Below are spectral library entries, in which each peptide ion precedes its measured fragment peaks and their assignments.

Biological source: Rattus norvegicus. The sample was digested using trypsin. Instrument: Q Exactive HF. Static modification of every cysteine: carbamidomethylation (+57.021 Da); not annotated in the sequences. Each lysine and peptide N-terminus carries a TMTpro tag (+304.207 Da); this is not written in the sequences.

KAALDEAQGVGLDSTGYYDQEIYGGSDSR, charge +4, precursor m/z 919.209
110.07,3;
136.08,38 = imm Y;
138.05,3;
143.12,5;
175.12,7 = y1;
193.10,3;
230.17,4;
244.09,4 = int DQ;
258.11,4 = int QE;
262.15,33 = y2;
279.10,3 = int YD;
286.14,3 = int GLD;
305.21,4 = intact tag;
323.23,4;
373.13,4 = int DQE;
407.16,3 = int YDQ;
451.32,3;
521.23,5 = y5;
578.25,27 = y6;
724.29,3 = y7-NH3;
737.52,6 = b1;
741.32,43 = y7;
808.55,4 = b2;
854.40,21 = y8;
879.59,9 = b3;
983.44,13 = y9;
992.67,11 = b4;
1079.62,3;
1094.48,7 = y10-NH3;
1102.55,4;
1107.70,36 = b5;
1111.50,14 = y10;
1151.66,3;
1208.75,7 = a6;
1226.53,17 = y11;
1236.74,50 = b6;
1279.79,5 = a7;
1289.77,4 = b7-H2O;
1307.78,46 = b7;
1324.81,8;
1336.74,5;
1389.59,14 = y12;
1394.85,3;
1407.85,10 = a8;
1435.84,49 = b8;
1448.87,3;
1473.85,3;
1475.84,5 = b9-NH3;
1492.86,100 = b9;
1545.91,3;
1552.65,4 = y13;
1563.93,12 = a10;
1574.91,4 = b10-NH3;
1591.93,34 = b10;
1609.68,8 = y14;
1631.93,5 = b11-NH3;
1648.95,41 = b11;
1762.04,8 = b12;
1877.06,15 = b13;
1964.10,3 = b14;
2047.13,3 = b15-H2O;
2104.15,5 = b16-H2O;
2122.16,4 = b16;
2257.23,3
How sure: 99%